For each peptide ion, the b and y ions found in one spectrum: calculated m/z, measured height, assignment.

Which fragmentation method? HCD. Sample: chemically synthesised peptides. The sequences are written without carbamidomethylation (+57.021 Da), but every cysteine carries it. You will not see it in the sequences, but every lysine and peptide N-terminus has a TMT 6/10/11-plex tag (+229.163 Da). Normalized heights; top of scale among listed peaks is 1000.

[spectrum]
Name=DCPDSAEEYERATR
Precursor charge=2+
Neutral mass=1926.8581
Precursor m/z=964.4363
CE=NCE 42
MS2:
175.119(360) "y(1)"
276.167(70) "y(2)"
345.197(1000) "b(1)"
347.204(280) "y(3)"
462.730(30) "y(7) 2+"
503.305(130) "y(4)"
505.228(350) "b(2)"
606.286(160) "y(10) 2+"
712.326(100) "y(12) 2+"
717.307(650) "b(4)"
792.341(180) "y(13) 2+"
795.411(70) "y(6)"
804.340(180) "b(5)"
875.377(130) "b(6)"
924.453(60) "y(7)"
1004.419(180) "b(7)"
1133.462(200) "b(8)"
1211.565(50) "y(10)"

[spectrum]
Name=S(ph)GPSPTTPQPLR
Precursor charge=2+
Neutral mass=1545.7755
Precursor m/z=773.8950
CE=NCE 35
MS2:
175.119(1000) "y(1)"
356.211(450) "y(6) 2+"
385.256(420) "y(3)"
397.169(640) "b(1)"
454.190(100) "b(2)"
513.314(50) "y(4)"
551.243(30) "b(3)"
610.367(610) "y(5)"
638.275(80) "b(4)"
711.415(190) "y(6)"
812.462(80) "y(7)"
909.515(420) "y(8)"
996.547(80) "y(9)"
1093.600(240) "y(10)"
1150.621(400) "y(11)"
1162.534(50) "b(9)"
1372.671(60) "b(11)"

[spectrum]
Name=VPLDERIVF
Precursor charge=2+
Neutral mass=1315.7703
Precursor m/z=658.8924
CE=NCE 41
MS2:
166.086(60) "y(1)"
265.155(40) "y(2)"
329.239(690) "b(1)"
426.291(40) "b(2)"
470.277(220) "b(6) 2+"
534.340(170) "y(4)"
539.375(130) "b(3)"
654.402(480) "b(4)"
663.382(1000) "y(5)"
778.409(70) "y(6)"
783.445(100) "b(5)"
891.493(40) "y(7)"
988.546(770) "y(8)"

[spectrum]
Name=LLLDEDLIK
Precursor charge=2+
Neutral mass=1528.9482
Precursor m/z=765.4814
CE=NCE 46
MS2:
343.254(1000) "b(1)"
376.276(490) "y(1)"
456.338(490) "b(2)"
489.360(160) "y(2)"
569.422(120) "b(3)"
602.444(170) "y(3)"
684.449(330) "b(4)"
717.471(40) "y(4)"
813.492(70) "b(5)"
846.513(50) "y(5)"
928.519(420) "b(6)"
961.540(40) "y(6)"
1041.603(30) "b(7)"
1074.624(20) "y(7)"
1187.708(10) "y(8)"

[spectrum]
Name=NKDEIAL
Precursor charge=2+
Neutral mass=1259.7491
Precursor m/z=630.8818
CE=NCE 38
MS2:
132.102(30) "y(1)"
203.139(30) "y(2)"
316.223(10) "y(3)"
344.213(50) "b(1)"
459.279(190) "y(6) 2+"
473.274(1000) "b(4) 2+"
529.816(420) "b(5) 2+"
565.335(310) "b(6) 2+"
816.498(20) "b(3)"
917.551(20) "y(6)"
945.541(30) "b(4)"

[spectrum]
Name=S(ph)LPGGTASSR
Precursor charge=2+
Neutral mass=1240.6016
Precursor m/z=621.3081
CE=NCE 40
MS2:
175.119(620) "y(1)"
262.151(100) "y(2)"
349.183(60) "y(3)"
366.685(120) "y(8) 2+"
397.169(380) "b(1)"
420.220(80) "y(4)"
510.253(70) "b(2)"
521.268(60) "y(5)"
578.289(80) "y(6)"
635.311(120) "y(7)"
721.348(40) "b(5)"
732.363(1000) "y(8)"
845.448(240) "y(9)"